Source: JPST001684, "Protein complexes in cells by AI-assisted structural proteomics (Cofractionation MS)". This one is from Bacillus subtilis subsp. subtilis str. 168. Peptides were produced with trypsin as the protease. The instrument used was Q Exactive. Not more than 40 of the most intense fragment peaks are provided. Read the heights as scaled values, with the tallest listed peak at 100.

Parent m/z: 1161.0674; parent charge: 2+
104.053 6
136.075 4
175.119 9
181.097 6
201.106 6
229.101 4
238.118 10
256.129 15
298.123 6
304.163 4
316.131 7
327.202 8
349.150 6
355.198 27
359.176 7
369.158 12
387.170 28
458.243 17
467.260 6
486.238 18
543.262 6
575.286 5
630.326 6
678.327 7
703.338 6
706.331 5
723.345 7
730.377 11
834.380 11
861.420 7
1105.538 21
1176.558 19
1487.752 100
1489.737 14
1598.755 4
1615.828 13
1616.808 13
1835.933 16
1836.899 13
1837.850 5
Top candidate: MPSAVGYQPTLATE(me)MGQLQER
Match confidence: very likely
Alternative assignments: none close
Error: +0.5 ppm
Explained intensity: 80%
Taxon: Bacillus subtilis
Neutral mass: 2320.120 Da
Order taken from the database: M1-P2, P9-L11, T13-E14, G16-Q19
Peak identities:
mz,ion
175.119,y1
304.163,y2
730.377,y6
861.420,y7
1105.538,y9
1176.558,y10
1487.752,y13
1615.828,y14
229.101,b2
316.131,b3
387.170,b4
486.238,b5
543.262,b6
706.331,b7
834.380,b8
1598.755,y14-NH3
298.123,b3-H2O
369.158,b4-H2O
201.106,a2
359.176,a4
458.243,a5
678.327,a7
238.118,internal PSA-H2O
256.129,internal PSA
349.150,internal GYQ
355.198,internal PSAV
575.286,internal PSAVGY
104.053,M immonium
136.075,Y immonium